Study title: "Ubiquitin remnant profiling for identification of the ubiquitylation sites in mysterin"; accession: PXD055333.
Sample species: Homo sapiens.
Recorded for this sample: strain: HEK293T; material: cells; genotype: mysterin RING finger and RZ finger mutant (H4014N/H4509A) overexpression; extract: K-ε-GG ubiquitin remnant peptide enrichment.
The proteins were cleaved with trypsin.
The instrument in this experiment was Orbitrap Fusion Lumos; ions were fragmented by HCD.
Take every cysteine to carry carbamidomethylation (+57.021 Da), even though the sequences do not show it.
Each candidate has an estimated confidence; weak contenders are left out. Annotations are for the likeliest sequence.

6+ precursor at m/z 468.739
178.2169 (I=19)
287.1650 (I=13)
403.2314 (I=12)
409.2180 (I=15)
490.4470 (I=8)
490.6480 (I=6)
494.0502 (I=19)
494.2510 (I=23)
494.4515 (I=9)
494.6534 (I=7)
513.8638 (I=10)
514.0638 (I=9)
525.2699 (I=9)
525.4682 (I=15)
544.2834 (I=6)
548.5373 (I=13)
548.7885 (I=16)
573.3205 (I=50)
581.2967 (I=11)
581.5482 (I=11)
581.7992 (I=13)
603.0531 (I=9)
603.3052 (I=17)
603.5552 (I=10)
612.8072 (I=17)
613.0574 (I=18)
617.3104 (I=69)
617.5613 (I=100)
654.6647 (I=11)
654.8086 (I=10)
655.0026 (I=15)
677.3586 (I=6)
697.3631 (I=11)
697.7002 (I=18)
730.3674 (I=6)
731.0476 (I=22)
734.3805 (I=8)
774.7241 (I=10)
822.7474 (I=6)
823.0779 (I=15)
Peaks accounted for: {"409.2180": "y3", "730.3674": "y6", "654.6647": "y17+++", "697.3631": "y18+++", "731.0476": "y19+++", "774.7241": "y20+++", "822.7474": "y22+++", "655.0026": "y17+++ M+1", "697.7002": "y18+++ M+1", "823.0779": "y22+++ M+1"}
Best match: GGAGVGSMTKIYGGRQRNGVMPSHFSR (strong, 90%)
Formula: C118H191N41O35S2; Calculated monoisotopic mass: 2806.3868 Da; Explained intensity: 19%; Cleavages seen: 7 of 26; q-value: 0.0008; Protein match: Small ribosomal subunit protein eS19 (RPS19, P39019); Position in protein: 68-94; Stretches of unproven order: G1-V5, G6-S7, I11-M21, P22-H24, F25-R27